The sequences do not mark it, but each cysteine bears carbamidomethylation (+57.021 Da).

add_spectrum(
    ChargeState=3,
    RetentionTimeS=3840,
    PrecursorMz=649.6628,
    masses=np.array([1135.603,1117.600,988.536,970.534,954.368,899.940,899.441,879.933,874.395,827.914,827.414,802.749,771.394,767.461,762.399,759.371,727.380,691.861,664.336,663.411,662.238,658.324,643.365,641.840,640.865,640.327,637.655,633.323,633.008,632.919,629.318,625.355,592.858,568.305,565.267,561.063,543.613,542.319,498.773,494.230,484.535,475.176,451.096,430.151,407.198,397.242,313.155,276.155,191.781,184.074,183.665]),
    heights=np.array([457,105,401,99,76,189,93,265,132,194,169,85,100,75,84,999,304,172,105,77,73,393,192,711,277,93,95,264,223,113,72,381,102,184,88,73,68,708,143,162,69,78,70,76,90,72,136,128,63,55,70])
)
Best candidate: QAIDAGVDIIDTAVASMSGL [90%]
Calculated mass: 1945.9667 Da | Intensity explained: 6% | Bond coverage: 5 of 19 | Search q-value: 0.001 | From protein: Pyruvate carboxylase (pycA, A0A0H3JRU9) | Position in protein: 755-774 | Protein's organism: Staphylococcus aureus | Peptide ends: one end was not made by the enzyme
Ions assigned:
y(3): 276.155
y(4): 407.198
y(5): 494.230
y(6): 565.267
y(7): 664.336

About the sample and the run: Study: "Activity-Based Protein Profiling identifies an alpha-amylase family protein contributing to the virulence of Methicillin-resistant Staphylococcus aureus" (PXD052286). The sample is from Staphylococcus aureus. Live cells labelled with biotinylated probes (2 µM) or DMSO, lysed in RIPA, streptavidin enrichment, on-bead trypsin digestion, C18 cleanup; nanoLC C18 60 min gradient, Orbitrap Exploris 480 DDA Top20; Proteome Discoverer 2.5. Sample details: strain: USA300 JE2; material: cells; medium: tryptic soy agar with 100 mM MgCl2; time: 24 h growth; extract: streptavidin enrichment of probe-labelled proteins. Protein digestion was performed with trypsin. Note that fragmentation was by CID.